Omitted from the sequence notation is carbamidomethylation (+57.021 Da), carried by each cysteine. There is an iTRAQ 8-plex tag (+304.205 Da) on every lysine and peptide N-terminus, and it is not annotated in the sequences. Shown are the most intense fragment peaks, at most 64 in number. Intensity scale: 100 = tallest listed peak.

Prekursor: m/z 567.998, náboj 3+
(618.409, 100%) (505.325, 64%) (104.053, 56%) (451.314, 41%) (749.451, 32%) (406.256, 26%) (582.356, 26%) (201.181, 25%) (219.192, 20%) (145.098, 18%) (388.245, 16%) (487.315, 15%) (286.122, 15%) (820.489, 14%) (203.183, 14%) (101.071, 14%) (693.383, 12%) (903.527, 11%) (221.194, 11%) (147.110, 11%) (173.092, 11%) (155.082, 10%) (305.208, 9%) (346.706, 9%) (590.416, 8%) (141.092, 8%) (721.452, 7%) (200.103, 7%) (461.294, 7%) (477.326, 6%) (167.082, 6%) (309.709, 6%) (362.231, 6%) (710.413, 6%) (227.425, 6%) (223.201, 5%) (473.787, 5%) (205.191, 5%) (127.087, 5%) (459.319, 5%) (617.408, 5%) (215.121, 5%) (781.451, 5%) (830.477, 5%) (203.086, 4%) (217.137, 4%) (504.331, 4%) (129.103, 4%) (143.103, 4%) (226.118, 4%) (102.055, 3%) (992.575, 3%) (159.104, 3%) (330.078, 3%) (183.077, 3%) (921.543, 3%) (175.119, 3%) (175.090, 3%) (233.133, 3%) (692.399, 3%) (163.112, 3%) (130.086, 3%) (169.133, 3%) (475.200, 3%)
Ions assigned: imm(Q) = 101.071; imm(M) = 104.053; int(AT-CO) = 145.098; int(AT-H2O) = 155.082; int(AT) = 173.092; int(MA-CO) = 175.090; int(AQ) = 200.103; int(MA) = 203.086; cleaved tag = 305.208; b_1 = 406.256; y_1 = 451.314; a_2 = 477.326; b_2-H2O = 487.315; b_2 = 505.325; y_2 = 582.356; a_3 = 590.416; b_3 = 618.409; y_3-H2O = 692.399; y_3-NH3 = 693.383; y_3 = 710.413; a_4 = 721.452; b_4 = 749.451; y_4 = 781.451; b_5 = 820.489; b_6-H2O = 903.527; b_6 = 921.543; b_7 = 992.575
Putative IDs:
1. TVLMATAQMK (99%)
Modifications: only the fixed ones
Formula: C60[13C]14H132N18[15N]2O20S2
Monoisotopic mass: 1700.9779 Da
Backbone bonds with an ion: 9 of 9

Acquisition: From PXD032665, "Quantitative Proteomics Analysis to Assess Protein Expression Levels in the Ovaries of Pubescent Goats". The sample derives from Capra hircus. Conditions of this sample: strain: Anhui white goat; material: ovary; itraq mix: prepubertal and pubertal ovaries. Protease used: trypsin. For these measurements the instrument was Q Exactive HF.